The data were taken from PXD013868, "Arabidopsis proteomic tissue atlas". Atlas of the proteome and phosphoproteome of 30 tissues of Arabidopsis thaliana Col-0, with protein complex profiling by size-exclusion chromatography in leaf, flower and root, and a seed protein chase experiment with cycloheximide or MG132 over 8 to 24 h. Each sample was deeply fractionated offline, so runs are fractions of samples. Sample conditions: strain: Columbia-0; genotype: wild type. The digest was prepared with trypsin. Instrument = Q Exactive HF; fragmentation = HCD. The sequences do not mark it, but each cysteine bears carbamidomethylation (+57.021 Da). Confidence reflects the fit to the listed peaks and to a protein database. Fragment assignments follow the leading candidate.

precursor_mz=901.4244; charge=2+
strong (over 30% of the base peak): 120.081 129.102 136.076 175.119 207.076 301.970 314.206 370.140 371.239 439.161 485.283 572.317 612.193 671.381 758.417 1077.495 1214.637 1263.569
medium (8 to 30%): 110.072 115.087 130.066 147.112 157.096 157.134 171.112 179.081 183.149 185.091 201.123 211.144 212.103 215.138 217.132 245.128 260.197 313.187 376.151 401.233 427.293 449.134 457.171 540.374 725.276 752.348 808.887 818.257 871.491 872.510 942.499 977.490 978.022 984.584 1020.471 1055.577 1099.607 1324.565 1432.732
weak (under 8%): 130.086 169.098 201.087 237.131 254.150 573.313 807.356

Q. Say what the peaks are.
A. 175.119 y1; 371.239 y3; 485.283 y4; 572.317 y5; 671.381 y6; 758.417 y7; 871.491 y8; 984.584 y9; 1099.607 y10; 1214.637 y11; 207.076 b1; 370.140 b2; 457.171 b3; 818.257 b6; 439.161 b3-H2O; 179.081 a1; 201.123 internal LS; 212.103 internal NP; 314.206 internal LLS; 449.134 internal SMDD; 136.076 imm(Y)

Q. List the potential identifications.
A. [Carbamyl]-YYSMDDLLSVSNPVR
Confidence: fairly confident, 90%